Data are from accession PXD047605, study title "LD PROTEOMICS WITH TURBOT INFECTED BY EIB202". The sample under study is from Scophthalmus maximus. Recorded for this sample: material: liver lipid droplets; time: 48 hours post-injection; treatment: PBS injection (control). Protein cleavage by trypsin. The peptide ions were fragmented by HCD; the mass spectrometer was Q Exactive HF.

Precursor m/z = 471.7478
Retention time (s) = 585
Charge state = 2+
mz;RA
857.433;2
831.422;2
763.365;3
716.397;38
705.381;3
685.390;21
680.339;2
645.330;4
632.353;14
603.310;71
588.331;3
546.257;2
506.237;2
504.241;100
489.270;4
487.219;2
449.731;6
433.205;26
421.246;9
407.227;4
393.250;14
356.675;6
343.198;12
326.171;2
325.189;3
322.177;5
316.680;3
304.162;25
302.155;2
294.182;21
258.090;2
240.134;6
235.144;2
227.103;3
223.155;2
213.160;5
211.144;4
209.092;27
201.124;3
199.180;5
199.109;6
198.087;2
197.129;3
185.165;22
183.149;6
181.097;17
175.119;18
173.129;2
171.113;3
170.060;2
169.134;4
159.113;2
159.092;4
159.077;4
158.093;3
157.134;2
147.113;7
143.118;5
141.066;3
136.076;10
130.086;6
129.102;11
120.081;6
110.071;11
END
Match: EPIVAEER
Confidence: 99%
Chemical formula: C40H67N11O15; Monoisotopic mass: 941.4818 Da; Error: -0.8 ppm; Intensity explained: 61%; Bond coverage: 7 of 7; From protein: Eukaryotic translation initiation factor 3 subunit B (EIF3B, A0A8D3CIM3); Taxon: Scophthalmus maximus; Neutral mass: 941.481 Da
Interpreted peaks:
- 175.12: y1 +R
- 304.16: y2 +E
- 433.21: y3 +E
- 504.24: y4 +A
- 603.31: y5 +V
- 302.16: y5 2+
- 716.40: y6 +I
- 407.23: y7 2+ +P
- 227.10: b2 +EP
- 158.09: y1-NH3
- 487.22: y4-NH3
- 209.09: b2-H2O
- 322.18: b3-H2O
- 421.25: b4-H2O
- 199.11: a2
- 143.12: internal VA-CO
- 171.11: internal VA
- 183.15: internal PI-CO
- 185.17: internal IV-CO
- 211.14: internal PI
- 213.16: internal IV